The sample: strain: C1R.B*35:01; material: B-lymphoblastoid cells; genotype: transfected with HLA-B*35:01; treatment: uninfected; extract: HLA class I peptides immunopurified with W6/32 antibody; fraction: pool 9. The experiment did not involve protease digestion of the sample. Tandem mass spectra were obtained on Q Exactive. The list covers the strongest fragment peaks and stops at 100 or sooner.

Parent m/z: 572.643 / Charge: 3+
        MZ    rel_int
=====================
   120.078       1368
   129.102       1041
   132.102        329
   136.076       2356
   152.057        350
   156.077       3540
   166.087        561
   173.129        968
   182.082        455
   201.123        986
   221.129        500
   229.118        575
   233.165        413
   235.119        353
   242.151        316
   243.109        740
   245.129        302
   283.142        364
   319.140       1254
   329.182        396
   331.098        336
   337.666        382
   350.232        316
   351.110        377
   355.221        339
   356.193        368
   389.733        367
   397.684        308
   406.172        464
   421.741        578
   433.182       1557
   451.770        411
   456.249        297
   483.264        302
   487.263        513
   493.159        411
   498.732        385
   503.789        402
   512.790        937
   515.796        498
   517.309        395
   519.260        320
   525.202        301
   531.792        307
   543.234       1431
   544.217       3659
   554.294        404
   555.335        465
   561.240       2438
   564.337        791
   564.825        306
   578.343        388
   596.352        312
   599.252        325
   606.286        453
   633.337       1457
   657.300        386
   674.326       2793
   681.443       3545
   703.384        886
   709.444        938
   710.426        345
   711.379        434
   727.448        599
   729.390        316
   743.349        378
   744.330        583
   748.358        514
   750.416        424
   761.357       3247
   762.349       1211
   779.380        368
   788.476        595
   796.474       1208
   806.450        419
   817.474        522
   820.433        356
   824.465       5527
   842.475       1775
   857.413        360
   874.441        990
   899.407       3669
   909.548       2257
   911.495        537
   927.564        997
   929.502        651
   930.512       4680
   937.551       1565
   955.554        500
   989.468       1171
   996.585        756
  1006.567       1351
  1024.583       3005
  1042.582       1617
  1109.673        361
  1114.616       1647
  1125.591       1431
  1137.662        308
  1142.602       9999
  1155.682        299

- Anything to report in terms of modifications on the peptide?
  The answer is no.

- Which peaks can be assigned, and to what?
  156.077 y1 +H, 319.140 y2 +Y, 433.182 y3 +N, 561.240 y4 +Q, 674.326 y5 +I, 337.666 y5^2+, 761.357 y6 +S, 874.441 y7 +L, 989.468 y8 +D, 750.416 y12^2+, 727.448 b6, 842.475 b7 +D, 421.741 b7^2+, 955.554 b8 +L, 1042.582 b9 +S, 1155.682 b10 +I, 578.343 b10^2+, 543.234 y4-H2O, 544.217 y4-NH3, 657.300 y5-NH3, 743.349 y6-H2O, 744.330 y6-NH3, 857.413 y7-NH3, 483.264 b4-H2O, 596.352 b5-H2O, 709.444 b6-H2O, 710.426 b6-NH3, 355.221 b6-H2O^2+, 824.465 b7-H2O, 937.551 b8-H2O, 1024.583 b9-H2O, 512.790 b9-H2O^2+, 1137.662 b10-H2O, 927.564 a8, 173.129 int(LS-CO), 201.123 int(LS), 229.118 int(ID), 242.151 int(IQ), 243.109 int(QN), 329.182 int(SIQ), 356.193 int(IQN), 406.172 int(QNY), 136.076 imm. Y

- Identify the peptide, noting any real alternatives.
  ESKRLIDLSIQNYH
Estimated probability: 99%

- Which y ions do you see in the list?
  y1, y2, y3, y4, y5, y6, y7, y8 and y12.

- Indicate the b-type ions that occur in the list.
  b6, b7, b8, b9 and b10.

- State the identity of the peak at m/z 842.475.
  m/z 842.475 is due to b7, that is, the first 7 residues (ESKRLID), charge 1+.